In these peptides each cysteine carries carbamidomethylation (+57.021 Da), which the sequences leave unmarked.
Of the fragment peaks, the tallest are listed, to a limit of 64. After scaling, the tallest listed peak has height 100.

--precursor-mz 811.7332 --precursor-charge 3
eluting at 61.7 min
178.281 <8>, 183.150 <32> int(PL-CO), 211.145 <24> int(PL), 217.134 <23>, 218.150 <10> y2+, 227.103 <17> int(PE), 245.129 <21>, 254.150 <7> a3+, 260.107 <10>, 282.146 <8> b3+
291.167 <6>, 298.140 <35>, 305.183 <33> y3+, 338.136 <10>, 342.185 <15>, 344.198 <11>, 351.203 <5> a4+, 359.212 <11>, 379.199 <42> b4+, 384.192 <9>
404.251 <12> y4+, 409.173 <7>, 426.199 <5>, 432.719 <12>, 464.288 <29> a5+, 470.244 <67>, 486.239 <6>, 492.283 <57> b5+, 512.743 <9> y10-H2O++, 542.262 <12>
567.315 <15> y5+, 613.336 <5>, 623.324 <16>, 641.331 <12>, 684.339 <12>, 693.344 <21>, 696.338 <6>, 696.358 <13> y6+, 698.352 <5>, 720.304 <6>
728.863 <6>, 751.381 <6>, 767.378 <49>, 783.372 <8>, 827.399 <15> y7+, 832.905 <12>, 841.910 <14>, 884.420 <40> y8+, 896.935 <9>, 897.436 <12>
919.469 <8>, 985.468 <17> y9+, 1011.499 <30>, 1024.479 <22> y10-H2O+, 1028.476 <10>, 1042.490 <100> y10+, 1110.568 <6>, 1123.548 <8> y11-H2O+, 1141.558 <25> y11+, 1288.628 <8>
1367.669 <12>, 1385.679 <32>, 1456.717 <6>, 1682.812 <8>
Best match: [Gln->pyro-Glu]-QAVPLM[Oxidation]NPESP[Oxidation]IVGTGMEYVSAK
Certainty: 75%
Alternatives: [Gln->pyro-Glu]-QAVPLM[Oxidation]NP[Oxidation]ESPIVGTGMEYVSAK [10%]
Observed mass: 2432.178 Da

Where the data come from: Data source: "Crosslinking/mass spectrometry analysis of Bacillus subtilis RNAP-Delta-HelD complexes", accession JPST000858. The sample: organism: Bacillus subtilis; material: purified RNA polymerase complex; genotype: RNAP from helD and rpoE (delta) deletion strain; treatment: HelD added; extract: SEC-enriched crosslinked peptides; fraction: SEC fraction 5. The proteins had been digested by trypsin. Instrument: Orbitrap Fusion Lumos.